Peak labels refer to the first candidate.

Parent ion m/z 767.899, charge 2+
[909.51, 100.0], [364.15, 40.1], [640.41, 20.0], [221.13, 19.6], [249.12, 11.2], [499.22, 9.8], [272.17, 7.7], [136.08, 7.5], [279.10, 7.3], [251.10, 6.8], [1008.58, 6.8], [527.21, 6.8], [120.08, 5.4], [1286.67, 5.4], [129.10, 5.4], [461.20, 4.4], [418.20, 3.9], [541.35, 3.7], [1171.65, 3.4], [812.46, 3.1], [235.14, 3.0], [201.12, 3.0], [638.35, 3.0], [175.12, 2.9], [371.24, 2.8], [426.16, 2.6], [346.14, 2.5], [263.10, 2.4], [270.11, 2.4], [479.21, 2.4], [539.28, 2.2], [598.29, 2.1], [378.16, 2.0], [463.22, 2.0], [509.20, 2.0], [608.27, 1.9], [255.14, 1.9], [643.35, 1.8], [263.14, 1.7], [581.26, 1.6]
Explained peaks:
909.51 → y9
364.15 → b3
640.41 → y6
221.13 → a2
249.12 → b2
499.22 → a4
272.17 → y2
136.08 → imm Y
279.10 → internal-DY
251.10 → internal-DY-28
1008.58 → y10
527.21 → b4
120.08 → imm F
1286.67 → y12
541.35 → y5
1171.65 → y11
812.46 → y8
235.14 → internal-YV-28
175.12 → y1
371.24 → y3
346.14 → b3-18
263.10 → internal-FD
270.11 → internal-PGD
539.28 → internal-PGDVGI
378.16 → internal-DYV
509.20 → b4-18
608.27 → b5-18
255.14 → y2-17
263.14 → internal-YV
First choice: TFDYVPGDVGIVPR (99%)
PTMs: none; Chemical formula: C71H107N17O21; Calculated mass: 1533.7827 Da; From protein: Cupin type-1 domain-containing protein (BJF96_g6168, A0A2J8DTG0); Measured neutral mass: 1533.783 Da

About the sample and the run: Derived from Verticillium dahliae JR2. Recorded for this sample: strain: JR2; material: mycelium; medium: potato dextrose medium; time: 5 days growth; extract: GFP-Trap pull-down eluate. The peptides result from digestion with trypsin. The data come from Q Exactive HF. Fragment m/z values are singly charged equivalents where a charge could be assigned, and as recorded otherwise.